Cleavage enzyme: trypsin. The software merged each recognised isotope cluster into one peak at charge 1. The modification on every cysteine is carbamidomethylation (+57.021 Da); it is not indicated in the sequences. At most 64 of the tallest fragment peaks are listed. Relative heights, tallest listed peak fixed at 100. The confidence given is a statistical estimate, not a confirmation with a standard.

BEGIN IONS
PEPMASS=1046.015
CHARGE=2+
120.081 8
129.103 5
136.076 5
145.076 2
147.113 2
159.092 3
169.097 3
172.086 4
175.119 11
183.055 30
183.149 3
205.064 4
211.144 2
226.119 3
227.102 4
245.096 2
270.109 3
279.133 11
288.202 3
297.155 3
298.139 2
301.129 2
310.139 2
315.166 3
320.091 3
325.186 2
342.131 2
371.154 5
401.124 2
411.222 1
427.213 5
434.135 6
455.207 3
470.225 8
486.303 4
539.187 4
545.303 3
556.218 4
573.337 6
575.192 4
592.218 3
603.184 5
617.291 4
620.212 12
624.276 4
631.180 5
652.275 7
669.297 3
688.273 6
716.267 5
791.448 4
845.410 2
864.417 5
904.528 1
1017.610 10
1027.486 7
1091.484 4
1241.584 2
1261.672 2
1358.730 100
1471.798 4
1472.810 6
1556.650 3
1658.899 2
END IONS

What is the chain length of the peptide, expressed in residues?
Number of residues: 18.

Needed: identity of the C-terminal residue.
Residue: arginine (R).

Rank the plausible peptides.
M(ox)GDNWIPEDILAFSPTLR
Confidence: 99%

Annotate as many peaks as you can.
m/z 120.08: Imm-F
m/z 159.09: Imm-W
m/z 175.12: y1
m/z 183.15: int(IP-CO)
m/z 205.06: b2
m/z 211.14: int(IP)
m/z 227.10: int(PE)
m/z 288.20: y2
m/z 301.13: int(NW)
m/z 320.09: b3
m/z 342.13: int(PED)
m/z 434.14: b4
m/z 486.30: y4
m/z 556.22: b5-CH4SO
m/z 573.34: y5
m/z 592.22: a5
m/z 603.18: b5-NH3
m/z 620.21: b5
m/z 669.30: b6-CH4SO
m/z 716.27: b6-NH3
m/z 791.45: y7
m/z 904.53: y8
m/z 1017.61: y9
m/z 1261.67: y11
m/z 1358.73: y12
m/z 1471.80: y13
m/z 1472.81: y13 isotope

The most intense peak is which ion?
The ion observed at m/z 1358.730 is y12. It represents the last 12 residues (PEDILAFSPTLR), charge 1+.

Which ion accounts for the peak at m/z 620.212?
You are looking at b5 at m/z 620.212, which corresponds to the first 5 residues (MGDNW), charge 1+.

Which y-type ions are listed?
y1, y2, y4, y5, y7, y8, y9, y11, y12 and y13.